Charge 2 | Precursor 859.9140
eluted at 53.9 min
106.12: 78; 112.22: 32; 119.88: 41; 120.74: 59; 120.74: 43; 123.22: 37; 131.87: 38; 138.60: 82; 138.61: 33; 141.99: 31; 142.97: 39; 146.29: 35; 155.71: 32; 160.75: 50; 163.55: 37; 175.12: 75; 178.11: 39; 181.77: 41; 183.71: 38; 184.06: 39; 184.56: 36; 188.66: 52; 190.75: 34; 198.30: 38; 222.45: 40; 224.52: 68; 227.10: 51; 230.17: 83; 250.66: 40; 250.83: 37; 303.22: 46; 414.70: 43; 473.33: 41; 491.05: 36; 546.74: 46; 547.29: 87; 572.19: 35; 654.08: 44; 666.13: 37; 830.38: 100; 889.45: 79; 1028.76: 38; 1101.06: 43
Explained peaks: 175.12 -> y1, 830.38 -> y7, 547.29 -> b3, 889.45 -> b6, 303.22 -> a1, 230.17 -> intact tag
Proposed peptide: (tmt)-TSEVQDAPC(cam)TPER, highly likely
PTMs: a TMT 6/10/11-plex tag on the N-terminus and carbamidomethylation on C9
Chemical formula: C67[13C]4H116N19[15N]O27S
Theoretical neutral mass: 1717.8144 Da
Explained intensity: 23%
Bond coverage: 3 of 12
Stretches of unproven order: T1-E3, V4-D6, A7-E12

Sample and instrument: The biological material was derived from Drosophila melanogaster. Sample details: material: whole embryos; time: 3-5 h after egg laying (post-MZT); extract: iPOND streptavidin pull-down of EdU-labelled nascent chromatin; multiplexed conditions: EdU pulse and thymidine chase replicates. Enzymatic digestion was performed using trypsin. Precursor fragmentation: HCD.